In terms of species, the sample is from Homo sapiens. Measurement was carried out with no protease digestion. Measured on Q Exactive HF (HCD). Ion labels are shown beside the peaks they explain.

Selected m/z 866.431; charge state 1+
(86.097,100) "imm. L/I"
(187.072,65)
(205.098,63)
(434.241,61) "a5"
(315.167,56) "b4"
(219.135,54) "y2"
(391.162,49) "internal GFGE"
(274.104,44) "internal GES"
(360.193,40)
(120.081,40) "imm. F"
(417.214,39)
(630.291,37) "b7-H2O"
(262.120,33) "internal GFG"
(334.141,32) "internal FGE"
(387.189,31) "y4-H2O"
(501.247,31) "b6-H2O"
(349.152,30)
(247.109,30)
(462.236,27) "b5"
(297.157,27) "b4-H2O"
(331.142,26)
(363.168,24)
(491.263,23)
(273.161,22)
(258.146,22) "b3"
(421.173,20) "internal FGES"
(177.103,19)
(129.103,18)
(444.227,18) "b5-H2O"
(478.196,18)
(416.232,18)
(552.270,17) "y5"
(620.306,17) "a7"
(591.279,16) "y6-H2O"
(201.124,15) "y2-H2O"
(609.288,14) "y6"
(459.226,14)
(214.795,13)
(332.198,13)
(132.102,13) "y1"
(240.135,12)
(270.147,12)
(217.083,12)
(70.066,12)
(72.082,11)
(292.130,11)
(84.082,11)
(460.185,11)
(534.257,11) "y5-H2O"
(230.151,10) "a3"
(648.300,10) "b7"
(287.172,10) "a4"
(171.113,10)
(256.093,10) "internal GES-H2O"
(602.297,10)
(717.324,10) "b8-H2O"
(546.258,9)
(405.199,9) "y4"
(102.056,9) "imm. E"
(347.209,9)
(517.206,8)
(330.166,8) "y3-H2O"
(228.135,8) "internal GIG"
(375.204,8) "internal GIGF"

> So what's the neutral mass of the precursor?
Applying (m/z − 1.00728) × 1 yields 865.424 Da.

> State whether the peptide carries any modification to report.
No, nothing to report.

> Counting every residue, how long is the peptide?
Residues: 9.

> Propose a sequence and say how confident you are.
SGIGFGESL
How sure: very high

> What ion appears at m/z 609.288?
m/z 609.288 is identified as y6, representing the last 6 residues (GFGESL), charge 1+.